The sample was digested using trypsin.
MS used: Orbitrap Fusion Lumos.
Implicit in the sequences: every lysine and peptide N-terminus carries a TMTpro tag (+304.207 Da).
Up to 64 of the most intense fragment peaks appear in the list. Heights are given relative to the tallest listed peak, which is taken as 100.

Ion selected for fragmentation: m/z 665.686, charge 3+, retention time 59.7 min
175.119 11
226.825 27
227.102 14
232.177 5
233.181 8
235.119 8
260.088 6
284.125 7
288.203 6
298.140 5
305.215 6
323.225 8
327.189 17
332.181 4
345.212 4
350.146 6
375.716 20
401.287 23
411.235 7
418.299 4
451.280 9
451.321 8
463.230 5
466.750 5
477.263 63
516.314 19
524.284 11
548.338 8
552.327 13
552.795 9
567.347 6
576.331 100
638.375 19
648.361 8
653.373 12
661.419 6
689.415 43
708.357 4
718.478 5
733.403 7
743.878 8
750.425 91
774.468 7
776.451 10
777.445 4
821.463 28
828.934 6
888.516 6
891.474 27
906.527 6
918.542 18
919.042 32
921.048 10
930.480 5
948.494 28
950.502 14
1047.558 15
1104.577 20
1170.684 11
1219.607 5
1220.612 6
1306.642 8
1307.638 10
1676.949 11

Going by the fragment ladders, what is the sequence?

Given a precursor m/z of 665.686 and a charge of 3+, the neutral mass equals 1994.036 Da.

y fragments, read from the C-terminus, starting with one water and one proton (19.018):
y1 175.119: +156.101 = R
y2 288.203: +113.084 = L/I
y3 401.287: +113.084 = L/I
y4 516.314: +115.027 = D
y5 653.373: +137.059 = H
y6 750.425: +97.052 = P
y7 821.463: +71.038 = A
y8 950.502: +129.039 = E
y9 1047.558: +97.056 = P
y10 1104.577: +57.019 = G
y11 1219.607: +115.030 = D
y12 1306.642: +87.035 = S
Spacing between the final y ion and MH+: 688.40 = an unassigned stretch

b ladder from the N-terminus, baseline proton = 1.007:
b2 477.263: +476.256 = possibly D + G, after taking off the terminal +304.21
b3 576.331: +99.068 = V
b4 689.415: +113.084 = L/I
b5 776.451: +87.036 = S
b6 891.474: +115.023 = D
b7 948.494: +57.020 = G

So far the sequence reads (476.256 Da)VLSDGPEAPHDLLR, with masses in place of the unread parts. I and L are not distinguished.

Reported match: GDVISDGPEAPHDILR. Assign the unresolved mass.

The gap of 476.256 is [TMTpro]-GD, calculated 476.256.
Calculated mass 1994.039 Da; observed 1994.036 Da.

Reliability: secure, 99%
Assigned peaks: y1 = 175.119 | internal-PE = 227.102 | internal-PH = 235.119 | internal-SDG = 260.088 | internal-GPE = 284.125 | y2 = 288.203 | internal-PEA = 298.140 | whole tag = 305.215 | y5^2 = 327.189 | internal-PHD = 350.146 | y6^2 = 375.716 | y3 = 401.287 | y7^2 = 411.235 | internal-PHDI = 463.230 | y8-18^2 = 466.750 | b2 = 477.263 | y4 = 516.314 | y9^2 = 524.284 | a3 = 548.338 | y10^2 = 552.795 | b3 = 576.331 | y5 = 653.373 | a4 = 661.419 | b4 = 689.415 | y6-17 = 733.403 | y6 = 750.425 | b5 = 776.451 | y7 = 821.463 | b6 = 891.474 | b7-18 = 930.480 | b7 = 948.494 | y8 = 950.502 | y9 = 1047.558 | y10 = 1104.577 | y11 = 1219.607 | y11 iso1 = 1220.612 | y12 = 1306.642 | y12 iso1 = 1307.638